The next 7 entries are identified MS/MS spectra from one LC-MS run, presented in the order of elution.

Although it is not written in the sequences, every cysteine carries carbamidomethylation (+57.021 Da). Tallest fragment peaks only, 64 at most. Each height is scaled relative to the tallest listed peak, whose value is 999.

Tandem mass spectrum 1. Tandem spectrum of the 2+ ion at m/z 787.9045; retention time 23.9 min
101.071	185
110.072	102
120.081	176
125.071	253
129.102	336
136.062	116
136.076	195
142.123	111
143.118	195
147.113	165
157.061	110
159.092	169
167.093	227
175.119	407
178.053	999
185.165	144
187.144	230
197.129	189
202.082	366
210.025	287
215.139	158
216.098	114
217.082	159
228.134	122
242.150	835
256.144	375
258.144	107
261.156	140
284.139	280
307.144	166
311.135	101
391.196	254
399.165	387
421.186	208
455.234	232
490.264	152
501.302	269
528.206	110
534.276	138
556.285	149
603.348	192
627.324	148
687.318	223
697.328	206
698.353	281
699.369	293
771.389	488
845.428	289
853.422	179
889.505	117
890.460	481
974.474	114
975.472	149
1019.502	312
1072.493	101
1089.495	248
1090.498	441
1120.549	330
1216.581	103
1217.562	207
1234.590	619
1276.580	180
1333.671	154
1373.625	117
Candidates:
#1 GAIVNTETGELVSER: confident
Calculated mass: 1573.7948 Da | Share of listed intensity explained: 27% | Backbone bonds with an ion: 9 of 14 | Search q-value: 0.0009 | Observed mass: 1573.794 Da | Order not fixed by the main ion series: G1-I3, T8-E10, S13-E14
Peak annotations: 242.150 = b3, 1234.590 = y11, 890.460 = y8, 175.119 = y1, 1120.549 = y10, 1019.502 = y9, 391.196 = y3, 1217.562 = y11-NH3, 603.348 = y5, 101.071 = a2, 1333.671 = y12, 490.264 = y4, 1216.581 = y11-H2O

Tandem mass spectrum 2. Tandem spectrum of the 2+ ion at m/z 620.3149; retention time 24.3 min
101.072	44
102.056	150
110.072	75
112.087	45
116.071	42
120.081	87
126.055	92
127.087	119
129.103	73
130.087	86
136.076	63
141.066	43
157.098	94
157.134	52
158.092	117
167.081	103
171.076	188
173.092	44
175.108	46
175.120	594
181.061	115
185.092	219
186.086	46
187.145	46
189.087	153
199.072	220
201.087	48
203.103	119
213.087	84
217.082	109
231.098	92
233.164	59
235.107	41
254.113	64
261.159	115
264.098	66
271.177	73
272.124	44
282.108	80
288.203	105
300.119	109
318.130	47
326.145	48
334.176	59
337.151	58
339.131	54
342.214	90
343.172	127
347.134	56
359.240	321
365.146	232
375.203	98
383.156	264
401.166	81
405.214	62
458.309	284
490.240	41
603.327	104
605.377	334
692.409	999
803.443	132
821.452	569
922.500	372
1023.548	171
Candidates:
#1 ESTTESFVAIR: confident
Calculated mass: 1238.6143 Da | Share of listed intensity explained: 67% | Backbone bonds with an ion: 9 of 10 | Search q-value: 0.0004 | Observed mass: 1238.615 Da | Order not fixed by the main ion series: E1-S2
Peak annotations: 692.409 = y6, 175.120 = y1, 821.452 = y7, 922.500 = y8, 605.377 = y5, 359.240 = y3, 458.309 = y4, 199.072 = b2-H2O, 185.092 = int. TT-H2O, 1023.548 = y9, 189.087 = a2, 102.056 = a1, 803.443 = y7-H2O, 203.103 = int. TT, 158.092 = y1-NH3, 300.119 = b3-H2O, 217.082 = b2, 288.203 = y2, 231.098 = int. TE, 342.214 = y3-NH3, 120.081 = imm F, 213.087 = int. TE-H2O, 401.166 = b4-H2O, 271.177 = y2-NH3, 405.214 = int. SFVA, 334.176 = int. SFV, 318.130 = b3, 175.108 = int. TT-CO, 112.087 = imm R-NH3, 235.107 = int. SF

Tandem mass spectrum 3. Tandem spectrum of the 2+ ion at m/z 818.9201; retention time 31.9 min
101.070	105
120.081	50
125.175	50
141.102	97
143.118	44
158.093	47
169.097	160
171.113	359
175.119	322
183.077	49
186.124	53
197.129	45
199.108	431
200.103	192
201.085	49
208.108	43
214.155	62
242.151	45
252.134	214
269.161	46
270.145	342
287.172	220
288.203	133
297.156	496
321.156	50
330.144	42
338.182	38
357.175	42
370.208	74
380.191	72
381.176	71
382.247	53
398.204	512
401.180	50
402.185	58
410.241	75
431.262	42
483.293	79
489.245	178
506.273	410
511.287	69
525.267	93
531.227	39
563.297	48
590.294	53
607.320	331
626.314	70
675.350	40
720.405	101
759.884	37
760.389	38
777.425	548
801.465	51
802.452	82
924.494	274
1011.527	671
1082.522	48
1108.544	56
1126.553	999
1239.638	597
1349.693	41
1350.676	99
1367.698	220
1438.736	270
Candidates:
#1 TPAQIDSFGITPAYR: confident
Calculated mass: 1635.8257 Da | Share of listed intensity explained: 87% | Backbone bonds with an ion: 12 of 14 | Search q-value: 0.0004 | Observed mass: 1635.826 Da | Order not fixed by the main ion series: T1-P2, P12-A13
Peak annotations: 1126.553 = y10, 1011.527 = y9, 1239.638 = y11, 777.425 = y7, 398.204 = b4, 297.156 = int. PAQ, 199.108 = b2, 506.273 = y4, 171.113 = a2, 270.145 = b3, 607.320 = y5, 175.119 = y1, 924.494 = y8, 1438.736 = y13, 1367.698 = y12, 252.134 = b3-H2O, 200.103 = int. AQ, 489.245 = y4-NH3, 169.097 = int. PA, 101.070 = imm Q, 720.405 = y6, 1350.676 = y12-NH3, 141.102 = int. PA-CO, 525.267 = int. PAQID, 483.293 = a5, 410.241 = int. PAQI, 370.208 = a4, 380.191 = b4-H2O, 381.176 = b4-NH3, 626.314 = b6, 511.287 = b5, 1108.544 = y10-H2O, 590.294 = y5-NH3, 120.081 = imm F, 321.156 = y2-NH3, 158.093 = y1-NH3, 242.151 = a3, 357.175 = int. QID, 1349.693 = y12-H2O, 675.350 = y12-H2O++, 338.182 = y2, 760.389 = y14-NH3++ M+1, 759.884 = y14-NH3++

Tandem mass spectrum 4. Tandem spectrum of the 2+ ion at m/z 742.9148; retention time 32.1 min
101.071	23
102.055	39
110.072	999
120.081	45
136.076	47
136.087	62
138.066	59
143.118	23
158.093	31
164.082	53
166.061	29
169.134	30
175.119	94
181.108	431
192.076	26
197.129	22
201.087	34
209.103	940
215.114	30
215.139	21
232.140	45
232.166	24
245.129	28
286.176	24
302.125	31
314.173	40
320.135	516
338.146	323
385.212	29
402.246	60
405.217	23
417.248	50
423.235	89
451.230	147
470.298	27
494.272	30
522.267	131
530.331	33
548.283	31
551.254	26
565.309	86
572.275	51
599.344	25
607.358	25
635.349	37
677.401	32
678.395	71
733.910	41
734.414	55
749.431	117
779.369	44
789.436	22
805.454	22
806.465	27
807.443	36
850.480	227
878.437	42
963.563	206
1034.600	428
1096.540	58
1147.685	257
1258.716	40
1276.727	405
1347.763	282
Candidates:
#1 HAEIALTAIYGIGR: confident
Calculated mass: 1483.8147 Da | Share of listed intensity explained: 88% | Backbone bonds with an ion: 12 of 13 | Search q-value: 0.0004 | Observed mass: 1483.815 Da | Order not fixed by the main ion series: G11-I12
Peak annotations: 110.072 = imm H, 209.103 = b2, 320.135 = b3-H2O, 181.108 = a2, 1034.600 = y10, 1276.727 = y12, 338.146 = b3, 1347.763 = y13, 1147.685 = y11, 850.480 = y8, 963.563 = y9, 451.230 = b4, 522.267 = b5, 749.431 = y7, 175.119 = y1, 423.235 = a4, 565.309 = y5, 678.395 = y6, 402.246 = y4, 734.414 = prec-H2O++ M+1, 136.076 = imm Y, 232.140 = y2, 733.910 = prec-H2O++, 1258.716 = y12-H2O, 314.173 = int. AEI, 102.055 = imm E, 635.349 = b6, 807.443 = b8, 201.087 = int. AE, 158.093 = y1-NH3, 548.283 = y5-NH3, 215.114 = y2-NH3, 494.272 = a5, 607.358 = a6, 286.176 = int. ALT, 405.217 = int. AIYG, 197.129 = int. LT-H2O, 215.139 = int. LT

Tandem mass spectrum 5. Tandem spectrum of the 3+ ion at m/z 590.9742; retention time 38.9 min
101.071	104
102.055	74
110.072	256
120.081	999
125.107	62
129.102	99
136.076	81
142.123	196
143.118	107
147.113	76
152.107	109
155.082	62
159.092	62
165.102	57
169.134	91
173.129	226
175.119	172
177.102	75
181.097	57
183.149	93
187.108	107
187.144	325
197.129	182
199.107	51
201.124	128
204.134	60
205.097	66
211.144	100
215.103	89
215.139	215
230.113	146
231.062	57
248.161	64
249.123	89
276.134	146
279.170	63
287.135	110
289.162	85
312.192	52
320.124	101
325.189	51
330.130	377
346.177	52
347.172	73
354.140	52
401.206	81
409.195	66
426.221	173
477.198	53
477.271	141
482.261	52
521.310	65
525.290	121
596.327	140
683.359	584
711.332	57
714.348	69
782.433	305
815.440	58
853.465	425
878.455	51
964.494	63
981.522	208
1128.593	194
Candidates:
#1 LTVDDVFQAVSAVHNR: confident
Calculated mass: 1769.9060 Da | Share of listed intensity explained: 67% | Backbone bonds with an ion: 11 of 15 | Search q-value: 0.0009 | From protein: Amidophosphoribosyltransferase (purF, A0A177N479) | Observed mass: 1769.901 Da | Order not fixed by the main ion series: L1-T2, V3-V6
Peak annotations: 120.081 = imm F, 683.359 = y6, 853.465 = y8, 330.130 = int. VDD, 187.144 = a2, 782.433 = y7, 110.072 = imm H, 173.129 = int. TV-CO, 215.139 = b2, 981.522 = y9, 1128.593 = y10, 197.129 = b2-H2O, 426.221 = y3, 175.119 = y1, 276.134 = int. FQ, 596.327 = y5, 201.124 = int. TV, 525.290 = y4, 187.108 = int. VS, 101.071 = imm Q, 215.103 = int. VD, 289.162 = y2, 347.172 = int. FQA, 409.195 = y3-NH3, 964.494 = y9-NH3, 231.062 = int. DD, 477.198 = int. DDVF, 482.261 = y9-H2O++

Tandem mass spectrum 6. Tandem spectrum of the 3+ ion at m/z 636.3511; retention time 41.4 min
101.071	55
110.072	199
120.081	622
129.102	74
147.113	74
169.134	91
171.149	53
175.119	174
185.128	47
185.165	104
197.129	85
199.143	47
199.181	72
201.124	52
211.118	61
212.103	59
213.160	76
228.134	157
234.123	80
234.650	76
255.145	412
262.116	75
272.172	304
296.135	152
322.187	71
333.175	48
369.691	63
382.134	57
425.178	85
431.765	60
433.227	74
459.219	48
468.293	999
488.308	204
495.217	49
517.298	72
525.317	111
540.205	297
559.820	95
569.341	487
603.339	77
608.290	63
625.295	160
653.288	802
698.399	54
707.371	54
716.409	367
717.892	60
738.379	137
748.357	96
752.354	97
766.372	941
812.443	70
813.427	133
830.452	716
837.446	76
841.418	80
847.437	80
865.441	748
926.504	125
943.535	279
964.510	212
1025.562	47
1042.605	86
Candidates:
#1 SAHEDLIVVLNFTPVPR: confident
Calculated mass: 1906.0312 Da | Share of listed intensity explained: 85% | Backbone bonds with an ion: 13 of 16 | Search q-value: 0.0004 | From protein: 1,4-alpha-glucan branching enzyme GlgB (glgB, A0AA91DFP3) | Observed mass: 1906.031 Da | Order not fixed by the main ion series: S1-H3, P14-V15
Peak annotations: 468.293 = y4, 766.372 = b7, 653.288 = b6, 865.441 = b8, 830.452 = y7, 120.081 = imm F, 569.341 = y5, 255.145 = y2-NH3, 716.409 = y6, 272.172 = y2, 540.205 = b5, 943.535 = y8, 964.510 = b9, 110.072 = imm H, 175.119 = y1, 625.295 = a6, 228.134 = int. LN, 296.135 = b3, 738.379 = a7, 813.427 = y7-NH3, 926.504 = y8-NH3, 185.165 = int. IV-CO, 748.357 = b7-H2O, 169.134 = int. PV-CO, 1042.605 = y9, 425.178 = b4, 197.129 = int. PV, 234.123 = int. NF-CO, 847.437 = b8-H2O, 234.650 = y4++, 837.446 = a8, 213.160 = int. IV, 262.116 = int. NF, 433.227 = b8++, 812.443 = y7-H2O, 382.134 = int. HED, 698.399 = y6-H2O, 171.149 = int. VV-CO, 495.217 = int. HEDL, 199.143 = int. VV

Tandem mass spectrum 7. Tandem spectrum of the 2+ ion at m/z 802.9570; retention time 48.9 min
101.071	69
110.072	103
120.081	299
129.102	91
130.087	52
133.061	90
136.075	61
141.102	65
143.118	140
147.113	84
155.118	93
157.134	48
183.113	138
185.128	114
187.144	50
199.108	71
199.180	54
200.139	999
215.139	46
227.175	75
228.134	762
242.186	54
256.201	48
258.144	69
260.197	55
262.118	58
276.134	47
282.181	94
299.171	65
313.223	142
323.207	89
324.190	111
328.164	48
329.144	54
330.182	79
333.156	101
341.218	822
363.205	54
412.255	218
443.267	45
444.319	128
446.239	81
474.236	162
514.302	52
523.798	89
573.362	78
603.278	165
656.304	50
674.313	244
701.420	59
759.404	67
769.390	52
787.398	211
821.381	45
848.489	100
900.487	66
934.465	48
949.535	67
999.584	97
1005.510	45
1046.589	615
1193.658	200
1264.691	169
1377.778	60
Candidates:
#1 NLLAFPTFQEALLK: confident
Calculated mass: 1603.8974 Da | Share of listed intensity explained: 74% | Backbone bonds with an ion: 11 of 13 | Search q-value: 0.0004 | Observed mass: 1603.899 Da | Order not fixed by the main ion series: N1-L2, A11-L12
Peak annotations: 200.139 = a2, 341.218 = b3, 228.134 = b2, 1046.589 = y9, 120.081 = imm F, 674.313 = int. PTFQEA, 412.255 = b4, 1193.658 = y10, 1264.691 = y11, 603.278 = int. PTFQE, 474.236 = int. PTFQ, 313.223 = a3, 444.319 = y4, 185.128 = int. LA, 324.190 = b3-NH3, 848.489 = y7, 129.102 = y1-H2O, 323.207 = b3-H2O, 523.798 = y9++, 147.113 = y1, 573.362 = y5, 227.175 = int. LL, 199.108 = int. PT, 101.071 = imm Q, 949.535 = y8, 1377.778 = y12, 701.420 = y6, 260.197 = y2, 199.180 = int. LL-CO, 329.144 = int. QEA, 242.186 = y2-H2O, 130.087 = y1-NH3, 157.134 = int. LA-CO, 276.134 = int. FQ

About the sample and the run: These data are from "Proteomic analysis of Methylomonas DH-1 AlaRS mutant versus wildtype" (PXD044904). The material is from Methylomonas sp. The sample: strain: DH-1; material: cells; medium: nitrate mineral salts medium with 20% methane. Proteins were subjected to digestion with trypsin. Instrument used: Q Exactive Plus. Fragmentation used: HCD.